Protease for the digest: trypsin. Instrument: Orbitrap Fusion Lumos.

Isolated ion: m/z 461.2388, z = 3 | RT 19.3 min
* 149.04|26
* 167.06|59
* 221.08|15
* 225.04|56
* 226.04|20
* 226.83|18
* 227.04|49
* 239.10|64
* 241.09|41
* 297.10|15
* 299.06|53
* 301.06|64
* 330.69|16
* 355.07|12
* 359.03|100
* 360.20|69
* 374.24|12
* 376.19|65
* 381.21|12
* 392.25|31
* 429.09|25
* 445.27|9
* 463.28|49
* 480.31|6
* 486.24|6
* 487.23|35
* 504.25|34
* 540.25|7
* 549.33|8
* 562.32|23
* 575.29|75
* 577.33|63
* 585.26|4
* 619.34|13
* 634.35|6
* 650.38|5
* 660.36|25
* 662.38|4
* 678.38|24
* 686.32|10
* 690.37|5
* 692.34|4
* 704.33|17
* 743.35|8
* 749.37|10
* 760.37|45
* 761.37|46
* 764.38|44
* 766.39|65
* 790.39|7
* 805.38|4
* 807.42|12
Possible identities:
1. [TMTpro]-SANTEAQGSGR (99%)
Mods: a TMTpro tag on the N-terminus
Chemical formula: C48[13C]7H93N17[15N]2O22
Monoisotopic mass: 1380.6918 Da
Explained intensity: 32%
Cleavages seen: 7 of 10
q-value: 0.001
Observed mass: 1380.695 Da
Order not shown by the fragments: G8-R11
Assignments: 575.29 (y6); 376.19 (y4); 577.33 (b3); 463.28 (b2); 487.23 (y5-NH3); 504.25 (y5); 392.25 (b1); 660.36 (b4-H2O); 678.38 (b4); 704.33 (y7); 807.42 (b5); 686.32 (y7-H2O); 445.27 (b2-H2O); 549.33 (a3); 790.39 (b5-NH3); 486.24 (y5-H2O); 650.38 (a4); 805.38 (y8)